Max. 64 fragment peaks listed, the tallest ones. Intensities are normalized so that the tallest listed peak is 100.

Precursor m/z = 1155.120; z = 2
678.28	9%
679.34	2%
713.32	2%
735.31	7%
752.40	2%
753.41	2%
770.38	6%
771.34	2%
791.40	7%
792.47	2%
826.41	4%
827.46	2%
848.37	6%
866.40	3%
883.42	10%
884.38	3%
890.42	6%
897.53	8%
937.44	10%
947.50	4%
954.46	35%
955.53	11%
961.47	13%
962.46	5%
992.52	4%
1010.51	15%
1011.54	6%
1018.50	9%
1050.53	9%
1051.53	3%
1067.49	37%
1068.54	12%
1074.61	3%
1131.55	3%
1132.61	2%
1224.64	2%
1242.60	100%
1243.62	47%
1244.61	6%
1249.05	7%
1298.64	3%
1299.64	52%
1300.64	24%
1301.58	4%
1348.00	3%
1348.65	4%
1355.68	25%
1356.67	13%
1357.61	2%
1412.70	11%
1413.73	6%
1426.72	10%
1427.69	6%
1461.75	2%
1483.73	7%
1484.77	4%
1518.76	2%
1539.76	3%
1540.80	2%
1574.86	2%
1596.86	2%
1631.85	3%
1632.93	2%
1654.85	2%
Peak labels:
ion	m/z
y7	678.28
y7+i	679.34
b7-H2O	752.40
b7	770.38
b7+i	771.34
y8	791.40
y8+i	792.47
b8-NH3	866.40
b8	883.42
b8+i	884.38
y9	890.42
b9-NH3	937.44
b9	954.46
b9+i	955.53
y10	961.47
y10+i	962.46
b10-NH3	1050.53
b10-NH3+i	1051.53
b10	1067.49
b10+i	1068.54
y11	1074.61
y13-H2O	1224.64
y13	1242.60
y13+i	1243.62
b13	1348.65
y14	1355.68
y14+i	1356.67
y15	1426.72
y15+i	1427.69
b15	1518.76
y16	1539.76
y16+i	1540.80
b16	1631.85
b16+i	1632.93
y17	1654.85
Sequence: [+57.0215]-ALGVEQDLALPAIAVIGDQSSGK
Certainty: 0.25
Competing matches: ALGVE[+57.0215]QDLALPAIAVIGDQSSGK, probability 0.10; something else, probability 0.65
Neutral mass: 2308.225 Da

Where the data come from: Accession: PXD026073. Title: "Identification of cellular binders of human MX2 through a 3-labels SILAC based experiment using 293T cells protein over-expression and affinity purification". Sampled organism(s): Homo sapiens. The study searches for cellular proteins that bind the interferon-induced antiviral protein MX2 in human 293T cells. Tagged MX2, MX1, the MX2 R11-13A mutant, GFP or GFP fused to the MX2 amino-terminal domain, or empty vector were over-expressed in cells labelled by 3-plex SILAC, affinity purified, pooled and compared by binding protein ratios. Sample details: strain: 293T; material: cell lysate; extract: streptavidin affinity purification. Enzyme used for proteolysis: trypsin. Spectra were acquired on LTQ Orbitrap Velos. Low-resolution MS/MS; allow 0.5 m/z on fragment masses.